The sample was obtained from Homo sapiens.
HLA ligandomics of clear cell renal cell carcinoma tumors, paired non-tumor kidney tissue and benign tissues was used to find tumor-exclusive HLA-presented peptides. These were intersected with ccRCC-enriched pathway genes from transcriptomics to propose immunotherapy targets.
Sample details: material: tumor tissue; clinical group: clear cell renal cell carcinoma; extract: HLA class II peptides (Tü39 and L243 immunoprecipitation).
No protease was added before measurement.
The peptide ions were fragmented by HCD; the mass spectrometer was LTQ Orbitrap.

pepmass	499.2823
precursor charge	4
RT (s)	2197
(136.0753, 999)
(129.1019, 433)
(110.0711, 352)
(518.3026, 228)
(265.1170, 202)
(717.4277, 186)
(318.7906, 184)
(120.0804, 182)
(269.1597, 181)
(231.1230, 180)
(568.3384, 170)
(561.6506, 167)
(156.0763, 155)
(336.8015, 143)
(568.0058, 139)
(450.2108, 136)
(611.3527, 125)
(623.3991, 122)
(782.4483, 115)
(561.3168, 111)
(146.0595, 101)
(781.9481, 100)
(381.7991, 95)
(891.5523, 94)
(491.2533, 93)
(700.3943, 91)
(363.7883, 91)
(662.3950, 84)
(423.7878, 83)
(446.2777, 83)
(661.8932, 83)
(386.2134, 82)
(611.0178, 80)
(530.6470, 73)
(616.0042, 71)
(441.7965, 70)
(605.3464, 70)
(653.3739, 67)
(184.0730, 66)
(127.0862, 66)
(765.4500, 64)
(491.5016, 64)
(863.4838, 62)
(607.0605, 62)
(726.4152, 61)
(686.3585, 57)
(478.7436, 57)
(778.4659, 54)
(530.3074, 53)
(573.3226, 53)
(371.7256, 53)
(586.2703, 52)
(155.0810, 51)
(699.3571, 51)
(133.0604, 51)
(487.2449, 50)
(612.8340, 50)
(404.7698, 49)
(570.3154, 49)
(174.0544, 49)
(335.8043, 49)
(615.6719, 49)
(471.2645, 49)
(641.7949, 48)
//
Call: YEHRIYLQPGRLAKHL
Probability correct: 90%
Monoisotopic mass: 1993.1010 Da
Mass error: -0.5 ppm
Intensity explained: 37%
From protein: Inter-alpha-trypsin inhibitor heavy chain H2 (ITIH2, P19823)
Residues: 194-209
Precursor neutral mass: 1993.100 Da
Ions assigned: 136.0753 = imm Y, 110.0711 = imm H, 265.1170 = a2, 269.1597 = y2, 568.3384 = y14(3+)+i, 568.0058 = y14(3+), 611.3527 = y15(3+)+i, 623.3991 = PGRLAK internal, 891.5523 = y8, 446.2777 = y8(2+), 611.0178 = y15(3+), 863.4838 = b14(2+), 586.2703 = b4, 699.3571 = b5, 570.3154 = HRIY internal